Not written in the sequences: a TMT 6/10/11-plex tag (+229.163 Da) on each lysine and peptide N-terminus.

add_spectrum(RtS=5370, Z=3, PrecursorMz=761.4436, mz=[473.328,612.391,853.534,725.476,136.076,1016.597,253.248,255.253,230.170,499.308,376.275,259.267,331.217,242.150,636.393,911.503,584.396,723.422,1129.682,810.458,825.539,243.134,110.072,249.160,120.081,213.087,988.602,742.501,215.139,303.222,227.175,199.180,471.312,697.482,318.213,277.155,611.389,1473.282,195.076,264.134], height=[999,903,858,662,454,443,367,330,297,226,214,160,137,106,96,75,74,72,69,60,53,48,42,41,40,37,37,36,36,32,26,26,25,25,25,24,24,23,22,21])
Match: TPALLQYILETSSYPK (prob. 99%)
PTMs: only the fixed ones
Formula: C101[13C]8H174N20[15N]2O30
Monoisotopic mass: 2281.2975 Da
Matched intensity: 84%
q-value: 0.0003
Species: Pisum sativum
Assigned peaks: 473.328 [y2], 612.391 [b4], 853.534 [b6], 725.476 [b5], 136.076 [imm(Y)], 1016.597 [b7], 230.170 [cleaved tag], 499.308 [b3], 376.275 [y1], 331.217 [b1], 242.150 [internal LQ], 636.393 [y3], 911.503 [y6], 584.396 [a4], 723.422 [y4], 1129.682 [b8], 810.458 [y5], 825.539 [a6], 243.134 [internal LE], 249.160 [internal YI-CO], 988.602 [a7], 215.139 [internal LE-CO], 303.222 [a1], 227.175 [internal LL], 199.180 [internal LL-CO], 471.312 [a3], 697.482 [a5], 277.155 [internal YI]

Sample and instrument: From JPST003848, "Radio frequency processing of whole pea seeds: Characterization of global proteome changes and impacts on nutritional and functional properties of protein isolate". The sample analysed here came from Lathyrus oleraceus subsp. oleraceus. The sample: material: seed protein isolate. Digestion protease: trypsin. Instrument = Q Exactive.